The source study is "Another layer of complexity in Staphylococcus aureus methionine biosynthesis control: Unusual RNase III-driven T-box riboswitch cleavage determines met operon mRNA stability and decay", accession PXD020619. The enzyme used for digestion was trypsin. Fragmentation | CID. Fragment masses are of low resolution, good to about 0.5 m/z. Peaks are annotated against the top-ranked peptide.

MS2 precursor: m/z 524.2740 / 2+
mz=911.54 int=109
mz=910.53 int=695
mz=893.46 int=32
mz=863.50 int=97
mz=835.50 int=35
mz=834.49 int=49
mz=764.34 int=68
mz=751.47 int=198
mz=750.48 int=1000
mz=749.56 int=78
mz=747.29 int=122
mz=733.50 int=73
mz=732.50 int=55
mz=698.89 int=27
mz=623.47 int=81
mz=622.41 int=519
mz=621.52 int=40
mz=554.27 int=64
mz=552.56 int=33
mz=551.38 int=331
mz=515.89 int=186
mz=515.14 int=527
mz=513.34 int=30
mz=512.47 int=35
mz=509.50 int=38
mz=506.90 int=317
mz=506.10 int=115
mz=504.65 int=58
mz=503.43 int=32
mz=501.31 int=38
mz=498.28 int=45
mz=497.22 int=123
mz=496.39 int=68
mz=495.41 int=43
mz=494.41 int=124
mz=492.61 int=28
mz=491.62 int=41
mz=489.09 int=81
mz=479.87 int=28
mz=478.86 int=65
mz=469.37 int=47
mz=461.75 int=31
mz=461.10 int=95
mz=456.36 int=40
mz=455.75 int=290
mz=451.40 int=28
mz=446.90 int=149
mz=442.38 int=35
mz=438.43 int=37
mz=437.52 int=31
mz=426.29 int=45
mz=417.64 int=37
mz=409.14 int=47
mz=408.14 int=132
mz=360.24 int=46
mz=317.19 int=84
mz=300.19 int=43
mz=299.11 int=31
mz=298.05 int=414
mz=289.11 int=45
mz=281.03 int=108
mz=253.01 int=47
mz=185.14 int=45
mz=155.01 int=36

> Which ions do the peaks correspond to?
y1 at 185.14, b2 at 298.05, b3-H2O at 408.14, b3 at 426.29, y8++ at 455.75, y4 at 494.41, y4 isotope at 495.41, b4 at 497.22, b4 isotope at 498.28, p-H2O++ at 515.14, y5 at 551.38, y5 isotope at 552.56, b5 at 554.27, y6 at 622.41, y6 isotope at 623.47, y7-H2O at 732.50, y7-NH3 at 733.50, b7-NH3 at 747.29, y7 at 750.48, y7 isotope at 751.47, b7 at 764.34, b8 at 863.50, y8-NH3 at 893.46, y8 at 910.53, y8 isotope at 911.54

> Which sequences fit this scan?
HC[Carbamidomethyl]QAGPLVR[Label:13C(6)15N(4)] (confident)

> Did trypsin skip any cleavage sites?
None were missed.